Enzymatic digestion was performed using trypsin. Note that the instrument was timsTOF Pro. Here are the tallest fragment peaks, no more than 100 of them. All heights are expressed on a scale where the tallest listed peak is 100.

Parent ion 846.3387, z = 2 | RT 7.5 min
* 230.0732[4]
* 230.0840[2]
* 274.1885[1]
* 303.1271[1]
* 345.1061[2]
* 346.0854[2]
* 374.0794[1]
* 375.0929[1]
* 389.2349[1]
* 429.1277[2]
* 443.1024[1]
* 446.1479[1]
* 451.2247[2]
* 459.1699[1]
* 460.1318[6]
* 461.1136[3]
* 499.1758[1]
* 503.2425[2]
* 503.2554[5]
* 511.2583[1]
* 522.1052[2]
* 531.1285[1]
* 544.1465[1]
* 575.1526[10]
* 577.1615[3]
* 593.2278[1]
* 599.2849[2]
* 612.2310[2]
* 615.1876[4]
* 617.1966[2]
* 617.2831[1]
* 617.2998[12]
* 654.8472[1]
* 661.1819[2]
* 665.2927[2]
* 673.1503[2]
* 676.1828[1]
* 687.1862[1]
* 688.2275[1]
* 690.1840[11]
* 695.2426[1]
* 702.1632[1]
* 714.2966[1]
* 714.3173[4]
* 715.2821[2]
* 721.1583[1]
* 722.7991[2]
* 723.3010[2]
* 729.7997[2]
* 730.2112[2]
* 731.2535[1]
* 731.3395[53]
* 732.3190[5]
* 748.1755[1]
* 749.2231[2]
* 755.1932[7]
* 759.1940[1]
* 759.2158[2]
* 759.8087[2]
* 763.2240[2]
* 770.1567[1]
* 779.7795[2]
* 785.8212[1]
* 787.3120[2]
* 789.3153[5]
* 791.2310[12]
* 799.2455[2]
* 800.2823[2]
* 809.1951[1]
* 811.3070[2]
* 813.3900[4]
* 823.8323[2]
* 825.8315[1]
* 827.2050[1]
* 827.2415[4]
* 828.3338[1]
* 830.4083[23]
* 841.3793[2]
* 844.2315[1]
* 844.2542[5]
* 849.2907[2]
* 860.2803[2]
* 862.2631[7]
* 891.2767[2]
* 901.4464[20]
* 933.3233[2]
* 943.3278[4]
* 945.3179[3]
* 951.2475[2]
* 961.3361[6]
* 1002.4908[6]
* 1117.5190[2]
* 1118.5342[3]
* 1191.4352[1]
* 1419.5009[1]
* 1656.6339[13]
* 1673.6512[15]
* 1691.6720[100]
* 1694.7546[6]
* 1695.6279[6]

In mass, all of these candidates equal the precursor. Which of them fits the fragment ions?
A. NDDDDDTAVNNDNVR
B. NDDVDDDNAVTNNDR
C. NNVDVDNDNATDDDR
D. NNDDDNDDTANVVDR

A

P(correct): 99%
Fragment annotation:
parent 1691.6720
y(6) 731.3395
y(7) 830.4083
y(8) 901.4464
y(5) 617.2998
b(7) 791.2310
b(6) 690.1840
b(5) 575.1526
b(8) 862.2631
y(9) 1002.4908
b(4) 460.1318
b(9) 961.3361
y(14)^2 789.3153
b(8)-18 844.2542
y(4) 503.2554
y(7)-17 813.3900
b(9)-18 943.3278
y(6)-17 714.3173
b(2) 230.0732
int(DDDD) 461.1136
y(13)-18^2 iso1 723.3010
y(10) 1117.5190
y(8)^2 451.2247
y(13)-18^2 722.7991
b(6)-17 673.1503
b(3) 345.1061
y(5)-18 599.2849
int(DDD) 346.0854
y(12)-18^2 665.2927
b(4)-17 443.1024
y(2) 274.1885